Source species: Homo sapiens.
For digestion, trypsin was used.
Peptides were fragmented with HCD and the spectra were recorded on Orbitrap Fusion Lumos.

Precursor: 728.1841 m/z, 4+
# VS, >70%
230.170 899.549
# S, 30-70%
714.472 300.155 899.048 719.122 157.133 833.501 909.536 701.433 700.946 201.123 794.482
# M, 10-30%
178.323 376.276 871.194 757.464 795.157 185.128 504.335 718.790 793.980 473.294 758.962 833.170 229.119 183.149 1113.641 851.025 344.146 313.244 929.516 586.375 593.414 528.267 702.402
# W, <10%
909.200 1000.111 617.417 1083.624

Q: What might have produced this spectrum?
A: ALDIDLDK[TMT6plex]PLADSEK[TMT6plex]LPIQK[TMT6plex]
ID confidence: 99%
Could also be: -

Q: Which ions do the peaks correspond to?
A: 157.133 -> a2, 185.128 -> b2, 230.170 -> whole tag, 300.155 -> b3, 344.146 -> internal DID, 376.276 -> y1, 504.335 -> y2, 528.267 -> b5, 586.375 -> internal LDK[TMT6plex], 617.417 -> y3, 700.946 -> y8++, 714.472 -> y4, 718.790 -> y13+++, 793.980 -> y10++, 794.482 -> y10++ isotope, 833.170 -> y16+++, 899.048 -> y12++, 899.549 -> y12++ isotope, 909.200 -> y18+++, 1113.641 -> b8